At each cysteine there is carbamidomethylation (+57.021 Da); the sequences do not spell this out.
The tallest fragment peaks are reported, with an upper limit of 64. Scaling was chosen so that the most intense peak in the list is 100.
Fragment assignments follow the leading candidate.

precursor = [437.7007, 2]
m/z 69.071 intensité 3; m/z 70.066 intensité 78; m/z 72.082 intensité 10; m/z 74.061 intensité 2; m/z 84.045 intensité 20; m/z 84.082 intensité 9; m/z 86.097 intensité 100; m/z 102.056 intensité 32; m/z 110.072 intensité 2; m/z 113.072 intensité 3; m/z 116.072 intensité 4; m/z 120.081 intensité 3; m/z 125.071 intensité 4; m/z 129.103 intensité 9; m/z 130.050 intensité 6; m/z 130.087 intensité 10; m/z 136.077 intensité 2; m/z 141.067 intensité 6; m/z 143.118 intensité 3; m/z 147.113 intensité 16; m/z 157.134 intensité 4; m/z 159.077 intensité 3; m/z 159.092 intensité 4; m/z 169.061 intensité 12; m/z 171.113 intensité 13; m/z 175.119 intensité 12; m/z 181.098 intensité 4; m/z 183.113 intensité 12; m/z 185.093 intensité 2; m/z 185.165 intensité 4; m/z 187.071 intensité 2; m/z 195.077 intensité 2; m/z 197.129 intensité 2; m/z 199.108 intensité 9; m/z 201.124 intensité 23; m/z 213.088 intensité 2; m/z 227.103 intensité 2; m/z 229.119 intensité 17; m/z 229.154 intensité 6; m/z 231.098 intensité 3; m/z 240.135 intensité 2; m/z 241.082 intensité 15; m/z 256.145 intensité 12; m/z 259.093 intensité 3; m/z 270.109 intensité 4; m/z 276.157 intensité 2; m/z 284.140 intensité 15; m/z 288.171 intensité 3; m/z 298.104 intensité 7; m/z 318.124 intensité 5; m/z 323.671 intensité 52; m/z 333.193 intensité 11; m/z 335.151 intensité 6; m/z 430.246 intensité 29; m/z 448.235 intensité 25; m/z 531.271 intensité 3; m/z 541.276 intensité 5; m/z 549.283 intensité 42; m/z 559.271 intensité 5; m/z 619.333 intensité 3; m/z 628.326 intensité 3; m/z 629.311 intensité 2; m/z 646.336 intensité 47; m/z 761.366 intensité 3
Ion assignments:
  147.113 y1 +K
  333.193 y2 +W
  430.246 y3 +P
  187.071 b2 +EG
  129.103 y1-H2O
  130.087 y1-NH3
  541.276 y4-H2O
  169.061 b2-H2O
  298.104 b3-H2O
  102.056 a1
  159.077 a2
  70.066 imm. P
  84.045 imm. E-H2O
  84.082 imm. K-NH3
  159.092 imm. W
Assignment: EGEEPWK
Match probability: 90%
Modifications: none; Elemental formula: C39H55N9O14; Calculated mass: 873.3868 Da; Error: -0.0 ppm; Bond coverage: 4 of 6; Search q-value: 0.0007; Protein match: Rab GDP dissociation inhibitor (FUG_LOCUS356141, A0A2H3FGT7); Taxon: Gibberella zeae; Stretches of unproven order: E1-G2

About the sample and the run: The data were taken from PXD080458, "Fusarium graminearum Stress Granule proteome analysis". The sample was prepared from Fusarium graminearum. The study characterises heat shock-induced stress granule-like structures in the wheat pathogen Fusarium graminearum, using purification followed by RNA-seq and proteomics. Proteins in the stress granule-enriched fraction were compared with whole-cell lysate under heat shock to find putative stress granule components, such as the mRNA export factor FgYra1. Conditions of this sample: extract: stress granule-enriched fraction. Cleaved with trypsin. The data come from Q Exactive.